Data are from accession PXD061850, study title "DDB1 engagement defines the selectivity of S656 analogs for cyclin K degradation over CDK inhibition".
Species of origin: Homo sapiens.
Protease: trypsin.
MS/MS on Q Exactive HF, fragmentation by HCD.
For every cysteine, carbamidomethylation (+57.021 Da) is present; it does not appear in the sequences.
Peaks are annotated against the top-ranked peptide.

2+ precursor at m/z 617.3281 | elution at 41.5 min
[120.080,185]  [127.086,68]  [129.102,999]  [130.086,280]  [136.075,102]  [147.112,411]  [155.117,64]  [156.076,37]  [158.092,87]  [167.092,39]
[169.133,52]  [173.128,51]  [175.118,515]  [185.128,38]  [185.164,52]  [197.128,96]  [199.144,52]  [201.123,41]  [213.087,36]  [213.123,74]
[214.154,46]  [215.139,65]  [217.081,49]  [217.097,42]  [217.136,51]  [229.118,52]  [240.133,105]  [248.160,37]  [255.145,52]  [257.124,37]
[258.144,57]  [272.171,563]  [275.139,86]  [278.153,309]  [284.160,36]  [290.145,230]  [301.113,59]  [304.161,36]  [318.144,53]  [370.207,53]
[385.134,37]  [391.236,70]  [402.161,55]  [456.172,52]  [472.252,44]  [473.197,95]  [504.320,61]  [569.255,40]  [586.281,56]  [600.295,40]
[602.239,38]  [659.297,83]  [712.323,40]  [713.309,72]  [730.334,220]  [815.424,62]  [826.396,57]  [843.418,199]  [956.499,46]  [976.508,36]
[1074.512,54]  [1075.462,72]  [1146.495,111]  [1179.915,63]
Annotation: 129.102 -> y1-H2O | 147.112 -> y1 | 278.153 -> y2 | 130.086 -> y1-NH3 | 730.334 -> b7 | 843.418 -> b8 | 240.133 -> b2-H2O | 659.297 -> b6 | 713.309 -> b7-NH3 | 391.236 -> y3 | 815.424 -> a8 | 504.320 -> y4 | 301.113 -> internal DNA | 826.396 -> b8-NH3 | 258.144 -> b2 | 402.161 -> internal TDNA | 370.207 -> internal NAAI | 956.499 -> b9 | 712.323 -> b7-H2O | 257.124 -> internal NAA | 976.508 -> y9
Rank 1: KETDNAAIIMK (99%)
Modified residues: none
Elemental formula: C52H92N14O18S
Mass error: -1.5 ppm
Intensity explained: 47%
Bond coverage: 6 of 10
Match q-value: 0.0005
Source protein: Glia maturation factor gamma (GMFG, O60234)
Protein positions: 25-35
Species: Homo sapiens
Measured neutral mass: 1232.642 Da
Residues the ladder does not order: K1-E2, T3-A6